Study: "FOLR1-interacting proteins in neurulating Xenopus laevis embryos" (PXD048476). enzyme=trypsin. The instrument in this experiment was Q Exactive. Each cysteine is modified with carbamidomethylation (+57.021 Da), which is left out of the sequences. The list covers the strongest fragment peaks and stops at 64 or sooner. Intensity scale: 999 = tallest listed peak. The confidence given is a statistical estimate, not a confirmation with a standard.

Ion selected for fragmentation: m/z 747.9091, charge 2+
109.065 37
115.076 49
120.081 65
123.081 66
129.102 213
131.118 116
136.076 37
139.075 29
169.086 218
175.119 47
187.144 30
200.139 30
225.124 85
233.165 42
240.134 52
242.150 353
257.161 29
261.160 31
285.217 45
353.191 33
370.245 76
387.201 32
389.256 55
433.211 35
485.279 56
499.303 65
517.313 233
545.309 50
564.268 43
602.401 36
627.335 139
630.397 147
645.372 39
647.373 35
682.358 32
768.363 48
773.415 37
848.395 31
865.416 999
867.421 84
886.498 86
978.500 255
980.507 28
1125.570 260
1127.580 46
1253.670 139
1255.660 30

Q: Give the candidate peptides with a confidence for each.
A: IQKFLPGFSSGASR, very strong, 99%

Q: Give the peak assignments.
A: 120.081 is immonium F | 175.119 is y1 | 225.124 is b2-NH3 | 233.165 is internal FL-CO | 242.150 is b2 | 257.161 is internal QK | 261.160 is internal FL | 370.245 is b3 | 389.256 is internal KFL | 433.211 is y9²⁺ | 499.303 is b4-H2O | 517.313 is b4 | 564.268 is y6 | 602.401 is a5 | 627.335 is y12²⁺ | 630.397 is b5 | 682.358 is y13-H2O²⁺ | 768.363 is y8 | 848.395 is y9-NH3 | 865.416 is y9 | 978.500 is y10 | 1125.570 is y11 | 1253.670 is y12